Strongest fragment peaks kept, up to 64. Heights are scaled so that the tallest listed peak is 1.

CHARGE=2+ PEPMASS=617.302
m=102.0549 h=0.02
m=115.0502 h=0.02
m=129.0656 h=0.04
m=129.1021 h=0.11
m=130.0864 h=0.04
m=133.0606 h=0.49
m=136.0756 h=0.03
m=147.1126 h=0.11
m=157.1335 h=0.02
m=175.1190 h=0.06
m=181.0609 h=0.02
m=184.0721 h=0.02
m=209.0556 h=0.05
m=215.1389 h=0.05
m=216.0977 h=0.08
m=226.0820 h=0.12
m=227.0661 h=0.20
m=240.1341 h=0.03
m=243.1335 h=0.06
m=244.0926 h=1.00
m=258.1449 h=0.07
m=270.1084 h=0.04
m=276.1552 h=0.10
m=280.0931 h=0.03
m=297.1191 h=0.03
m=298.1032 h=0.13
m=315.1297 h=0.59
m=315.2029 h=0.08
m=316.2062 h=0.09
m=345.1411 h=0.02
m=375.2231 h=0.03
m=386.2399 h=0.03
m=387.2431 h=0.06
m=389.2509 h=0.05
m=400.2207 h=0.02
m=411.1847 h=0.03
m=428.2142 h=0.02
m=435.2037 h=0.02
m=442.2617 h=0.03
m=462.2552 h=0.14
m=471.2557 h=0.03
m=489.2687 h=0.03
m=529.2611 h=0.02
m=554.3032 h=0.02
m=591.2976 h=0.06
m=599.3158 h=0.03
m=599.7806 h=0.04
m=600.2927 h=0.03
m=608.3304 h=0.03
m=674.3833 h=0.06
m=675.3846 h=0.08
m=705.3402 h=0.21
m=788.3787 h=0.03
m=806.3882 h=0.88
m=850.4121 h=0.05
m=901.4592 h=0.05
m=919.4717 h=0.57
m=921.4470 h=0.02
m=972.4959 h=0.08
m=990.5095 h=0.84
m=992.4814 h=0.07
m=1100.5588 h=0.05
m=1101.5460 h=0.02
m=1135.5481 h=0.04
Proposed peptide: DQALTNESVEK (high)
PTMs: none; Molecular formula: C50H84N14O22; Calculated mass: 1232.5885 Da; Matched intensity: 76%; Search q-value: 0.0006; Observed mass: 1232.589 Da; Stretches of unproven order: D1-Q2
Annotated peaks: 102.0549 = imm. E, 129.1021 = y_1-H2O+, 130.0864 = y_1-NH3+, 147.1126 = y_1+, 215.1389 = internal LT, 216.0977 = a_2+, 226.0820 = b_2-H2O+, 227.0661 = b_2-NH3+, 244.0926 = b_2+, 258.1449 = y_2-H2O+, 276.1552 = y_2+, 297.1191 = b_3-H2O+, 298.1032 = b_3-NH3+, 315.1297 = b_3+, 345.1411 = internal TNE, 375.2231 = y_3+, 400.2207 = a_4+, 411.1847 = b_4-NH3+, 428.2142 = b_4+, 462.2552 = y_4+, 529.2611 = b_5+, 591.2976 = y_5+, 705.3402 = y_6+, 788.3787 = y_7-H2O+, 806.3882 = y_7+, 901.4592 = y_8-H2O+, 919.4717 = y_8+, 972.4959 = y_9-H2O+, 990.5095 = y_9+, 1100.5588 = y_10-H2O+, 1101.5460 = y_10-NH3+

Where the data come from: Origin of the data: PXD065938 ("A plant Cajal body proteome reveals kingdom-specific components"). Sample from Nicotiana benthamiana. The sample: material: leaf nuclear fractions and isolated Cajal bodies; extract: fluorescence-activated sorted nuclei and particles, crosslink reversed; method: label-free, Orbitrap Exploris 480, top20 HCD; pooled peak list. Digestion protease: trypsin. Where isotope peaks gave a fragment's charge, it was converted to its singly charged m/z.